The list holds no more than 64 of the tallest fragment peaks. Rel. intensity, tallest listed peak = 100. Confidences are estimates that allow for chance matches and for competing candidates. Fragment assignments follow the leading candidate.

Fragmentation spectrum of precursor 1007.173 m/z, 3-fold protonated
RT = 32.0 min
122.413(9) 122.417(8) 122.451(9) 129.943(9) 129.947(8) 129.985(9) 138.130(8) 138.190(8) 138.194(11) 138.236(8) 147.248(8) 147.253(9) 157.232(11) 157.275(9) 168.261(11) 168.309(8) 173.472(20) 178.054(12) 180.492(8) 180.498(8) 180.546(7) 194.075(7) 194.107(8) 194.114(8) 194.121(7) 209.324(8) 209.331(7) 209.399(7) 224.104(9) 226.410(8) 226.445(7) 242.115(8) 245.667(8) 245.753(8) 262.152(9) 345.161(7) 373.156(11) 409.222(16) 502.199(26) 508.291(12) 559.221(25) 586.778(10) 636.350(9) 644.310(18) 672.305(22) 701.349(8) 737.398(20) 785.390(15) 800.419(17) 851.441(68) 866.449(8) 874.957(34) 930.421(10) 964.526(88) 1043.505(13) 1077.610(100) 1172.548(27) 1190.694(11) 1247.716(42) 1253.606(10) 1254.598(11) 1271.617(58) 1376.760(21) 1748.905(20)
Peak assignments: 262.15 is y2 +SR | 409.22 is y3 +F | 508.29 is y4 +V | 636.35 is y5 +Q | 737.40 is y6 +T | 851.44 is y7 +N | 964.53 is y8 +I | 1077.61 is y9 +I | 1190.69 is y10 +I | 1247.72 is y11 +G | 1376.76 is y12 +E | 1748.91 is y16 | 874.96 is y16^2 | 930.42 is b9 | 1043.51 is b10 +L | 1172.55 is b11 +E | 586.78 is b11^2 | 1271.62 is b12 +V | 866.45 is y16-NH3^2 | 1253.61 is b12-H2O | 1254.60 is b12-NH3 | 224.10 is int PSG-H2O | 242.12 is int PSG | 373.16 is int PSGM | 502.20 is int PSGME | 559.22 is int PSGMEG
Proposed sequence: AGEDVKNESLEVPSGMEGIIINTQVFSR
Match confidence: 0.99
Other contenders: none in contention
Elemental formula: C129H211N35O46S | Theoretical neutral mass: 3018.4968 Da | Matched intensity: 65% | Bonds covered: 15 of 27 | Measured neutral mass: 3018.497 Da | Order not fixed by the main ion series: A1-S9, P13-M16, S27-R28

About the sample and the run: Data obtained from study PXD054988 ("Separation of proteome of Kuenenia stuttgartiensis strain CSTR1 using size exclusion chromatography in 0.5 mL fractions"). In terms of species, the sample is from Candidatus Kuenenia stuttgartensis. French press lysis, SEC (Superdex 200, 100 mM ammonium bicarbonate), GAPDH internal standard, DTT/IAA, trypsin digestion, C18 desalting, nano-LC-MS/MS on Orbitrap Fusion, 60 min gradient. Enzyme: trypsin. Instrument = Orbitrap Fusion; fragmentation = HCD.